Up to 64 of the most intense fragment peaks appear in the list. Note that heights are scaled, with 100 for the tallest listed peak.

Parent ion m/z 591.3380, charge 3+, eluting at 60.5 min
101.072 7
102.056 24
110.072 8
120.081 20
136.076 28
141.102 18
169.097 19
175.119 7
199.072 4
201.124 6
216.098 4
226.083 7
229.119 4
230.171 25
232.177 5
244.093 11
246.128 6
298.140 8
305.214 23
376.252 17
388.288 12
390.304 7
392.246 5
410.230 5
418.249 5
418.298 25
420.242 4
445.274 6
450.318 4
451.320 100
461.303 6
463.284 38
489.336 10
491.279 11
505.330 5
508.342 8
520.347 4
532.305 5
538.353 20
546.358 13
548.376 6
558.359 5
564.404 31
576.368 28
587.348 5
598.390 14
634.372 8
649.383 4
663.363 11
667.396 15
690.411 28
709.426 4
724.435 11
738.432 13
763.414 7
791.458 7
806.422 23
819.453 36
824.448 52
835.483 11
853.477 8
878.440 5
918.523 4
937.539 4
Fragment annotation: [(102.056, "imm. E"), (136.076, "imm. Y"), (298.140, "int(PAE)"), (305.214, "intact tag"), (390.304, "a1"), (418.249, "y5^2+"), (418.298, "b1"), (451.320, "y1"), (489.336, "b2"), (520.347, "y2-18"), (532.305, "y7^2+"), (538.353, "y2"), (546.358, "b3"), (649.383, "y3-18"), (667.396, "y3"), (709.426, "b4"), (738.432, "y4"), (824.448, "b5"), (835.483, "y5"), (937.539, "b6")]
Best candidate: [TMTpro]-LAGYDIPAESK[TMTpro] (90%)
Chemical formula: C68[13C]14H132N14[15N]4O24
Precursor mass error: -5.1 ppm
Matched intensity: 43%
Bonds covered: 10 of 10
Order not shown by the fragments: none

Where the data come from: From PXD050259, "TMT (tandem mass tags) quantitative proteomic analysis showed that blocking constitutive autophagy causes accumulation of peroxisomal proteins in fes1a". The sample comes from Arabidopsis thaliana. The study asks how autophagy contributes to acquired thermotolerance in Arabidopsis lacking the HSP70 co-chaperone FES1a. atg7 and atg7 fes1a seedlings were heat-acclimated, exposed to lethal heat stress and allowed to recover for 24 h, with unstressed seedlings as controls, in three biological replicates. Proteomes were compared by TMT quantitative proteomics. The sample: material: seedlings; medium: MS solid medium. Proteolytic enzyme: trypsin. The instrument in this experiment was Q Exactive HF; ions were fragmented by HCD.